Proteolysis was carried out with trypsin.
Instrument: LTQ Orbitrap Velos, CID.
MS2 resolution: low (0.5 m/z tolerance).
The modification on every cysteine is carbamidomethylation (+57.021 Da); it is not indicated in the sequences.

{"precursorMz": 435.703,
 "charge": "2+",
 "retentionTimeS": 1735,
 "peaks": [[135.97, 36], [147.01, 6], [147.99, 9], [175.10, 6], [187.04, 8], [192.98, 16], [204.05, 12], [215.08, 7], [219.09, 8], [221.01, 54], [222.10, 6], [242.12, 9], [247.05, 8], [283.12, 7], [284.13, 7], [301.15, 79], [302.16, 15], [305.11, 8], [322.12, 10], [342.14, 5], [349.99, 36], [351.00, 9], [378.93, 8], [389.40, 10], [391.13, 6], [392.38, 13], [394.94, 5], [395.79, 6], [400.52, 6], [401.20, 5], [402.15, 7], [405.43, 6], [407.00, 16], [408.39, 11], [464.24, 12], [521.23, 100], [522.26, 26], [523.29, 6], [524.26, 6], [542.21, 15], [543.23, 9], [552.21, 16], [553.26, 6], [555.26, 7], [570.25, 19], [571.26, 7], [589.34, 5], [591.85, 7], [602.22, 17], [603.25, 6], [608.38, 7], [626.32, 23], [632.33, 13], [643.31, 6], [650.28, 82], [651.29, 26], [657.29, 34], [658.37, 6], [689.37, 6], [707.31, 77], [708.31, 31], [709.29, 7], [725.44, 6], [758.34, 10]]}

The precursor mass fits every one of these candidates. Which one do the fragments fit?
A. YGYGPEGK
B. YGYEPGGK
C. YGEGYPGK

C; YGEGYPGK.

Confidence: 99%
Ions assigned:
- y1, 147.01
- y2-NH3, 187.04
- a2, 192.98
- y2, 204.05
- b2, 221.01
- y3-H2O, 283.12
- y3, 301.15
- a3, 322.12
- b3, 349.99
- b3 13C, 351.00
- b4, 407.00
- y4, 464.24
- y5, 521.23
- y5 13C, 522.26
- a5, 542.21
- b5-H2O, 552.21
- b5-H2O 13C, 553.26
- b5, 570.25
- b5 13C, 571.26
- y6, 650.28
- y6 13C, 651.29
- y7-H2O, 689.37
- y7, 707.31
- y7 13C, 708.31